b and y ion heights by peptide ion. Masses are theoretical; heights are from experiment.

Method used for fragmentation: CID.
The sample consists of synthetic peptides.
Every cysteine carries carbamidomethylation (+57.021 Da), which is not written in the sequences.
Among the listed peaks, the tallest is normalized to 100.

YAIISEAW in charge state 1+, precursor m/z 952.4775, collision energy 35
276.134: 1% (y2),
348.192: 6% (b3),
405.177: 1% (y3),
461.276: 12% (b4),
492.209: 8% (y4),
548.308: 7% (b5),
605.293: 13% (y5),
677.350: 32% (b6),
718.377: 10% (y6),
748.388: 100% (b7)

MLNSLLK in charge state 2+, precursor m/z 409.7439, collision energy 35
147.113: 3% (y1),
245.132: 25% (b2),
260.197: 3% (y2),
359.175: 3% (b3),
460.313: 6% (y4),
559.291: 2% (b5),
574.356: 100% (y5),
672.375: 3% (b6),
687.440: 46% (y6)

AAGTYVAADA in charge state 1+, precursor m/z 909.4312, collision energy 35
446.225: 15% (y5),
464.214: 5% (b5),
563.282: 28% (b6),
609.288: 6% (y6),
634.320: 26% (b7),
705.357: 54% (b8),
710.336: 2% (y7),
767.357: 9% (y8),
820.384: 100% (b9),
838.394: 4% (y9)

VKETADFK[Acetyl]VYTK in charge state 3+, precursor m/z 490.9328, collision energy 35
147.113: 6% (y1),
228.171: 6% (b2),
229.634: 3% (b4^2),
248.160: 17% (y2),
255.650: 7% (y4^2),
265.153: 2% (b5^2),
322.666: 18% (b6^2),
340.703: 23% (y5^2),
357.213: 2% (b3),
396.200: 23% (b7^2),
411.224: 51% (y3),
414.237: 73% (y6^2),
458.261: 14% (b4),
471.750: 66% (y7^2),
481.253: 100% (b8^2),
507.269: 10% (y8^2),
510.292: 87% (y4),
529.298: 15% (b5),
530.787: 33% (b9^2),
557.793: 2% (y9^2),
612.319: 17% (b10^2),
622.314: 17% (y10^2),
644.325: 34% (b6),
662.843: 39% (b11^2),
680.398: 46% (y5),
686.361: 23% (y11^2),
791.393: 11% (b7),
827.466: 12% (y6),
942.493: 3% (y7),
961.499: 7% (b8),
1060.567: 2% (b9)

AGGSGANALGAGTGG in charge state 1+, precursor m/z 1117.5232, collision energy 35
401.178: 4% (b6),
419.188: 4% (y6),
515.221: 10% (b7),
532.273: 32% (y7),
586.258: 14% (b8),
603.310: 20% (y8),
699.342: 90% (b9),
717.353: 18% (y9),
756.363: 28% (b10),
788.390: 6% (y10),
827.401: 100% (b11),
845.411: 13% (y11),
884.422: 28% (b12),
932.443: 21% (y12),
985.470: 85% (b13),
989.465: 58% (y13),
1042.491: 38% (b14),
1046.486: 6% (y14)

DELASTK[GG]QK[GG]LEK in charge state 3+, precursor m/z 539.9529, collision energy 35
245.077: 15% (b2),
358.161: 6% (b3),
389.239: 1% (y3),
429.198: 3% (b4),
501.291: 2% (y6^2),
551.814: 4% (y7^2),
595.330: 23% (y8^2),
631.377: 63% (y4),
687.391: 100% (y10^2),
736.373: 2% (b11^2),
751.912: 1% (y11^2),
759.436: 1% (y5)

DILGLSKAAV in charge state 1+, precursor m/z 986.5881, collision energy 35
388.255: 5% (y4),
399.224: 12% (b4),
475.287: 11% (y5),
512.308: 16% (b5),
588.372: 2% (y6),
599.340: 18% (b6),
645.393: 9% (y7),
727.435: 13% (b7),
758.477: 10% (y8),
798.472: 82% (b8),
869.509: 100% (b9),
871.561: 13% (y9)